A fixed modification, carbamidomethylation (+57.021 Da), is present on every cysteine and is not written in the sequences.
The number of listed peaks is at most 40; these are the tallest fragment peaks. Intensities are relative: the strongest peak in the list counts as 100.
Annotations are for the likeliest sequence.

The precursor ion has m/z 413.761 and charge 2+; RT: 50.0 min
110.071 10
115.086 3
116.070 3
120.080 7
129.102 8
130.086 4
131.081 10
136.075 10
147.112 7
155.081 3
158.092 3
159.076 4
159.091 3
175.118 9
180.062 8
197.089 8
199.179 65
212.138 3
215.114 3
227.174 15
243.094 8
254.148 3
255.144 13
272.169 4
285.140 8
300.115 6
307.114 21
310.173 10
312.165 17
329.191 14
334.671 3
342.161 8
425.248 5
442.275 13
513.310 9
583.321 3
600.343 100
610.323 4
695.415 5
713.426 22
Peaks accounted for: 600.343: y6, 199.179: a2, 713.426: y7, 312.165: y3-NH3, 227.174: b2, 329.191: y3, 255.144: y2-NH3, 442.275: y4, 131.081: int(SA-CO), 513.310: y5, 175.118: y1, 425.248: y4-NH3, 695.415: y7-H2O, 159.076: int(SA), 272.169: y2, 583.321: y6-NH3, 155.081: int(GP), 158.092: y1-NH3
Suggested sequence: ILSALGPR
Confidence: 99%
Other possibilities: -
Modifications: none | Calculated monoisotopic mass: 825.5072 Da | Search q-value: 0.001 | Observed mass: 825.507 Da | Order not shown by the fragments: none

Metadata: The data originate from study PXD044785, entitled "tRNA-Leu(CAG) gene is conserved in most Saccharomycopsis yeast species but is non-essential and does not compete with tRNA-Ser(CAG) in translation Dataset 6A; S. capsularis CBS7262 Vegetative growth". Sample from Saccharomycopsis capsularis. Recorded for this sample: strain: CBS7262; material: cells; time: vegetative growth, 3 days; medium: YPD agar. Protease used: trypsin. The instrument was Q Exactive, and the fragmentation method was HCD.